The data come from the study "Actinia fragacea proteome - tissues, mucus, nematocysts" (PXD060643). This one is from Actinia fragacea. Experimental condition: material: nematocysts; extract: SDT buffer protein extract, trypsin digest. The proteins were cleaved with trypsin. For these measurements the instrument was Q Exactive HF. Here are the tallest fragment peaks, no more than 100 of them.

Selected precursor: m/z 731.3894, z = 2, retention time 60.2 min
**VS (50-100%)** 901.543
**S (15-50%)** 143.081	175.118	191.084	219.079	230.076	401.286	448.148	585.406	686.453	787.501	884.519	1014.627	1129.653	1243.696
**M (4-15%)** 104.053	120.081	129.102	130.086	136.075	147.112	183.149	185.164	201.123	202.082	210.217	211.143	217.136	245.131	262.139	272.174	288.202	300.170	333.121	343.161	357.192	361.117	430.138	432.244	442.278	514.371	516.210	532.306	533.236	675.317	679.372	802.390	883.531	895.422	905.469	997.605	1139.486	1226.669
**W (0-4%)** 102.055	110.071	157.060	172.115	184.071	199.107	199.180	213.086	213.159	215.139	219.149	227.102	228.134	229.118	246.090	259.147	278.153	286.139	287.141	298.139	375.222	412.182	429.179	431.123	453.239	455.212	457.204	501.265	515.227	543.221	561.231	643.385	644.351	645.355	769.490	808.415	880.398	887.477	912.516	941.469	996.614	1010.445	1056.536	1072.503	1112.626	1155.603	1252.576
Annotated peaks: 175.12 = y1, 288.20 = y2, 401.29 = y3, 514.37 = y4, 585.41 = y5, 686.45 = y6, 787.50 = y7, 901.54 = y8, 1014.63 = y9, 1129.65 = y10, 1243.70 = y11, 219.08 = b2, 333.12 = b3, 448.15 = b4, 561.23 = b5, 769.49 = y7-H2O, 883.53 = y8-H2O, 884.52 = y8-NH3, 996.61 = y9-H2O, 997.61 = y9-NH3, 1112.63 = y10-NH3, 1226.67 = y11-NH3, 430.14 = b4-H2O, 431.12 = b4-NH3, 543.22 = b5-H2O, 191.08 = a2, 533.24 = a5, 201.12 = int(DL-CO), 202.08 = int(ND-CO), 228.13 = int(LN), 229.12 = int(DL), 230.08 = int(ND), 246.09 = int(MN), 343.16 = int(NDL), 361.12 = int(MND), 457.20 = int(NDLN), 104.05 = imm. M
Assignment: SMNDLNTTAILLR (very high)
Modified residues: none
Molecular formula: C61H108N18O21S
Precursor error: -1.0 ppm
Explained intensity: 65%
Backbone bonds with an ion: 11 of 12
Order not fixed by the main ion series: S1-M2